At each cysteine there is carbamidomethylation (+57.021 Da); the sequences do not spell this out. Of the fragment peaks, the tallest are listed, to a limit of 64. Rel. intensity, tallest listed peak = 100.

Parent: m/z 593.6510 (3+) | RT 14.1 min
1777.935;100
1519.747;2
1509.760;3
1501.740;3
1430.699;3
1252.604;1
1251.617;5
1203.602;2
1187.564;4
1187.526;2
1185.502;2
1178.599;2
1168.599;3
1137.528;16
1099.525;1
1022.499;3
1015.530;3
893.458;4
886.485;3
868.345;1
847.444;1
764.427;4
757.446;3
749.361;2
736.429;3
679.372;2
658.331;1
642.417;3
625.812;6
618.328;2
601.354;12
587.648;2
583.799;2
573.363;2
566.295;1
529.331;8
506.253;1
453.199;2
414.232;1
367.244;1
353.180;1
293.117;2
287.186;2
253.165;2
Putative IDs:
* IRPPHYEEDIPTAIK 0.99
Mods: none
Calculated monoisotopic mass: 1777.9363 Da
Protein match: Laccase domain-containing protein (Amuc_1498, B2UL47)
Position in protein: 158-172
Protein's organism: Akkermansia muciniphila
Matched peaks: 253.165 is b2-NH3; 367.244 is b3; 529.331 is y5; 573.363 is a5; 587.648 is p-H2O 3+; 601.354 is b5; 625.812 is b10 2+; 642.417 is y6; 658.331 is y11 2+; 736.429 is a6; 757.446 is y7; 764.427 is b6; 886.485 is y8; 893.458 is b7; 1015.530 is y9; 1022.499 is b8; 1137.528 is b9; 1178.599 is y10; 1430.699 is b12-H2O; 1501.740 is b13-H2O; 1509.760 is y13; 1519.747 is b13

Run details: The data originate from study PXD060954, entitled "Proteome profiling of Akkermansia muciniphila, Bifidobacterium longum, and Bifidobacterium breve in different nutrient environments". The sample is from Akkermansia muciniphila ATCC BAA-835. Sample conditions: strain: ATCC BAA-835; treatment: monoculture; medium: BHI base medium; material: cell pellet; time: 24 h. Digestion: trypsin. Instrument: timsTOF Pro.